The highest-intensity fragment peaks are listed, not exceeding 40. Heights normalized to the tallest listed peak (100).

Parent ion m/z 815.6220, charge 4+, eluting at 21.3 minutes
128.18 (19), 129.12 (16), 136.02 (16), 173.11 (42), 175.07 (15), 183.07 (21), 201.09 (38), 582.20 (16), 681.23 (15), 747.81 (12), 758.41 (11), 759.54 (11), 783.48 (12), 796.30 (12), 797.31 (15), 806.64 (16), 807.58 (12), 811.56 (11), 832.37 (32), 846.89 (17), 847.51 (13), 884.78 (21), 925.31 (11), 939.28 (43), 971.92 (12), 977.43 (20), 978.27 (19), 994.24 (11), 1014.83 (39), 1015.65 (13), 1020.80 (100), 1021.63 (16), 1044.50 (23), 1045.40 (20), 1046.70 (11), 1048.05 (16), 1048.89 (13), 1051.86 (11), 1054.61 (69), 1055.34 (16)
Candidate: VTEDYISNHITVSHHQDENDEDVYLMR (99%)
Elemental formula: C138H207N39O51S
Matched intensity: 59%
Bonds covered: 12 of 26
Protein match: Transcription initiation factor TFIID subunit 5 (Taf5, P49846)
Protein positions: 650-676
Taxon: Drosophila melanogaster
Precursor neutral mass: 3258.459 Da
Order taken from the database: I6-T11, V12-H14, H15-D20, Y24-M26
Ions assigned: 136.02 [imm. Y], 173.11 [a2+], 175.07 [y1+], 183.07 [b2-H2O+], 201.09 [b2+], 582.20 [y4+], 681.23 [y5+], 796.30 [y6+], 832.37 [y13++], 884.78 [y22+++], 925.31 [y7+], 939.28 [y23+++], 977.43 [y24+++], 994.24 [y16++], 1020.80 [y25+++], 1044.50 [y17++ or b18-H2O++], 1054.61 [y26+++]

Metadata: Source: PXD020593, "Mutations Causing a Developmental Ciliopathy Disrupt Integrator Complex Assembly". The study covers Drosophila melanogaster and Homo sapiens. The sample: strain: S2. The proteins were cleaved with trypsin. Instrument for these spectra: Orbitrap Fusion. MS2 resolution: low (0.5 m/z tolerance).